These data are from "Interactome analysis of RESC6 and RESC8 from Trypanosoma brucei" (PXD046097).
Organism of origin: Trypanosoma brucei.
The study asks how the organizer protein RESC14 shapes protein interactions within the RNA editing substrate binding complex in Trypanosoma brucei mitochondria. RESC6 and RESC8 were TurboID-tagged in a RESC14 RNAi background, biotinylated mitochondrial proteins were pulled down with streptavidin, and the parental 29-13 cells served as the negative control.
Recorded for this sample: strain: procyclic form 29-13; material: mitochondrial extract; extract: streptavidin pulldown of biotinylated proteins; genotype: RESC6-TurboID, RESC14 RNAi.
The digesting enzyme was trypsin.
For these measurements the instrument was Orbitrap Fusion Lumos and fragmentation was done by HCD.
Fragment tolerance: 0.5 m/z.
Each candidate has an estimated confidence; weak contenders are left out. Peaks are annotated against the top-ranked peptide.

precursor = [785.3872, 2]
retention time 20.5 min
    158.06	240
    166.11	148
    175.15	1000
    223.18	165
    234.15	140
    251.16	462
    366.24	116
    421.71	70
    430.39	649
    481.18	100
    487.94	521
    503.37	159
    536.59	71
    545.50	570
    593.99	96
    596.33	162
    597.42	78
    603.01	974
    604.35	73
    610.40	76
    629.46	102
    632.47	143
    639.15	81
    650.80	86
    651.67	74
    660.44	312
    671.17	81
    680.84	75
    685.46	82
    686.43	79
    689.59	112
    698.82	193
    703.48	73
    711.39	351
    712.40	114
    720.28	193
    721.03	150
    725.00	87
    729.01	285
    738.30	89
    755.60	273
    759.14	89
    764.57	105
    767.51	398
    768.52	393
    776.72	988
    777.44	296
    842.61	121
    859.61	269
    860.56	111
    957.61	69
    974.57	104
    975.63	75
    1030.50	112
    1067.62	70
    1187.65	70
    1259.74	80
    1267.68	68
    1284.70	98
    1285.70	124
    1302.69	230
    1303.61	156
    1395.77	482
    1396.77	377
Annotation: 175.15 y(1); 223.18 a(2); 251.16 b(2); 366.24 b(3); 430.39 y(7)^2; 481.18 b(4); 487.94 y(8)^2; 503.37 y(4); 536.59 y(9)-H2O^2; 545.50 y(9)^2; 593.99 y(10)-H2O^2; 596.33 b(5); 597.42 b(5)+i; 603.01 y(10)^2; 632.47 y(5); 660.44 y(11)^2; 711.39 b(6); 712.40 b(6)+i; 729.01 y(12)^2; 776.72 prec-H2O^2; 842.61 y(7)-NH3; 859.61 y(7); 860.56 y(7)+i; 957.61 y(8)-NH3; 974.57 y(8); 975.63 y(8)+i; 1067.62 b(9); 1187.65 y(10)-NH3; 1267.68 b(11); 1302.69 y(11)-NH3; 1303.61 y(11)-NH3+i; 1395.77 b(12); 1396.77 b(12)+i
Possible identities:
#1 LHDDDDARESLKR (99%)
Elemental formula: C63H104N22O25
Cleavages seen: 10 of 12
Stretches of unproven order: A7-R8, S10-L11